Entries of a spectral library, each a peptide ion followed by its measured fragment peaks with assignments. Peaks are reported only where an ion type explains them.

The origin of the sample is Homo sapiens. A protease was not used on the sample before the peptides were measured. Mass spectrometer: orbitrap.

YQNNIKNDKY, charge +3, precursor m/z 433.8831
136.076, 1000 "immonium Y"
182.081, 127 "y1"
1118.548, 107 "b9"
667.341, 89 "y5"
486.268, 54 "int(KNDK)"
310.176, 44 "y2"
504.758, 43 "y8 2+"
560.280, 42 "y9-NH3 2+"
292.129, 41 "b2"
539.242, 33 "y4"
358.174, 32 "int(KND)"
551.271, 30 "b9-NH3 2+"
496.244, 18 "y8-NH3 2+"
101.071, 16 "immonium Q"
650.315, 15 "y5-NH3"
Match probability: 0.99

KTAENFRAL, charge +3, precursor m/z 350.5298
86.097, 1000 "immonium L/I"
84.081, 896 "immonium K-NH3"
120.081, 537 "immonium F"
506.309, 408 "y4"
359.240, 372 "y3"
102.055, 327 "immonium E"
84.045, 300 "immonium E-H2O"
830.418, 280 "b7-NH3"
603.325, 252 "y5-NH3"
87.056, 230 "immonium N"
132.102, 225 "y1"
301.187, 168 "b3"
620.352, 125 "y5"
203.140, 100 "y2"
430.229, 100 "b4"
101.108, 75 "a1"
527.248, 66 "b5-NH3"
212.139, 64 "b2-H2O"
213.124, 51 "b2-NH3"
342.211, 50 "y3-NH3"
451.232, 48 "b8-NH3 2+"
Match probability: 0.99

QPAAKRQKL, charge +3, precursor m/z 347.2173
908.540, 1000 "b8"
86.097, 641 "immonium L/I"
814.521, 601 "y7"
891.518, 472 "b8-NH3"
780.450, 327 "b7"
743.488, 310 "y6"
911.577, 309 "y8"
890.533, 232 "b8-H2O"
84.081, 177 "immonium K-NH3"
797.497, 168 "y7-NH3"
672.447, 159 "y5"
208.108, 147 "b2-H2O"
209.092, 136 "b2-NH3"
445.771, 130 "b8-H2O 2+"
132.102, 126 "y1"
84.045, 109 "immonium Q-NH3"
115.087, 69 "int(AA-CO)"
762.438, 62 "b7-H2O"
726.461, 57 "y6-NH3"
413.260, 45 "int(KRQ)"
634.377, 44 "b6-H2O"
524.328, 36 "int(PAAKR)"
544.356, 36 "y4"
279.144, 33 "b3-H2O"
101.071, 30 "a1"
655.424, 29 "y5-NH3"
143.081, 26 "int(AA)"
240.134, 20 "b5-NH3 2+"
541.356, 19 "int(KRQK)"
Match probability: 0.99